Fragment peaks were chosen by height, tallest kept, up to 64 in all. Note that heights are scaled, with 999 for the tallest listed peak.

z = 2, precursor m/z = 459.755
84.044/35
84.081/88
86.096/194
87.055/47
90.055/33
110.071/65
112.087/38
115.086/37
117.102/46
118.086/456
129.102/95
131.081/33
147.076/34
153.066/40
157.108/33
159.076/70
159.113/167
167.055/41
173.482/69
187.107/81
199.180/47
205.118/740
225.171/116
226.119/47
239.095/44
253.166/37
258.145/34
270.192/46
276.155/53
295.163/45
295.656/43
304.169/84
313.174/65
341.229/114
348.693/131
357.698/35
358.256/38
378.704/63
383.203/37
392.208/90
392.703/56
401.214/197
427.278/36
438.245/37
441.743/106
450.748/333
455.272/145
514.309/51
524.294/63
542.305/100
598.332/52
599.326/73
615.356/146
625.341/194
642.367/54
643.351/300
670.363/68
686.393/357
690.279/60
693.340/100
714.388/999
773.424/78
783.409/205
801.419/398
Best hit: RLANSTASV, almost certain, 99%
Mods: none; Calculated mass: 917.4930 Da; Explained intensity: 76%; Backbone bonds with an ion: 7 of 8; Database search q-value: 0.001; From protein: A-type voltage-gated potassium channel KCND1 (KCND1, Q9NSA2); Residues: 543-551; Protein's organism: Homo sapiens; Observed mass: 917.495 Da; Order not shown by the fragments: R1-L2
Ion assignments:
86.096  Imm-L/I
87.055  Imm-N
112.087  Imm-R-NH3
118.086  y1
131.081  int(AS-CO)
159.076  int(AS)
187.107  y2-H2O
205.118  y2
253.166  b2-NH3
258.145  y3-H2O
270.192  b2
276.155  y3
313.174  b6-H2O++
341.229  b3
348.693  b7-H2O++
357.698  b7++
392.208  b8-H2O++
392.703  b8-NH3++
401.214  b8++
427.278  a4
438.245  b4-NH3
450.748  precursor-H2O++
455.272  b4
514.309  a5
524.294  b5-H2O
542.305  b5
615.356  a6
625.341  b6-H2O
643.351  b6
686.393  a7
714.388  b7
773.424  a8
783.409  b8-H2O
801.419  b8

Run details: The material is from Homo sapiens. Sample details: run type: fraction series; strain: SK-N-MC expressing HLA-A*02:01; material: cells; health: Ewing sarcoma; treatment: interferon gamma; dose: 100 IU/mL; time: 24 h; extract: HLA class I peptides (bb7.2 immunoprecipitation); fraction: 9. The peptides were not produced by a protease digestion step. Precursors were fragmented using HCD; instrument: Orbitrap Fusion.